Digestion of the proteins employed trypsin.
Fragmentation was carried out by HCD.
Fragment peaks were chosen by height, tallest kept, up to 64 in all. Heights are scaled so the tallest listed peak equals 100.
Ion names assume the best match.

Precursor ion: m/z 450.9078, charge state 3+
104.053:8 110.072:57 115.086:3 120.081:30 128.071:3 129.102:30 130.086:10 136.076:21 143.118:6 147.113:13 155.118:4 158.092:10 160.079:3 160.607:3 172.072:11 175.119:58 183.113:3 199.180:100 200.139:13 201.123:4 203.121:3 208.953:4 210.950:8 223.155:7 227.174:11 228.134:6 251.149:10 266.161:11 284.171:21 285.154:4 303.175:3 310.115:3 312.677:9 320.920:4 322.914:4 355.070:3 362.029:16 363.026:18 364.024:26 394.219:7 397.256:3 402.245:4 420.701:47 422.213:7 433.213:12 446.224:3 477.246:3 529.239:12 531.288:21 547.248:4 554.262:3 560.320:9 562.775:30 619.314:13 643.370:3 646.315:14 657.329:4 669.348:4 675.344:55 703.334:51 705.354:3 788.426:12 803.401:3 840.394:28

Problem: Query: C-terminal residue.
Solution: It is arginine (R).

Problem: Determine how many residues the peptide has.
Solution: 13 residues.

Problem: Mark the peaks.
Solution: imm(H) 110.07 | y1-NH3 158.09 | int(GN) 172.07 | y1 175.12 | a2 199.18 | int(NI-CO) 200.14 | int(IH-CO) 223.16 | b2 227.17 | int(NI) 228.13 | int(IH) 251.15 | int(IGN) 285.15 | y3 303.18 | int(HGN[+0.9840]) 310.12 | y4 402.25 | y8^2+ 420.70 | int(GNIH) 422.21 | y9^2+ 477.25 | y5 531.29 | y11-NH3^2+ 554.26 | y11^2+ 562.78 | y12^2+ 619.31 | y6 646.32 | y7 703.33 | b8-NH3 803.40 | y8 840.39

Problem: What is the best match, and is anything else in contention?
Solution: LIGNIHGN[+0.9840]EVAGR
Probability correct: 0.99
Not ruled out: none

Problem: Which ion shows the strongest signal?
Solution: The ion a2 accounts for m/z 199.180: the first 2 residues (LI), charge 1+, minus CO.

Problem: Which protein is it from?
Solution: Carboxypeptidase Z (CPZ, Q66K79), residues 243 to 255.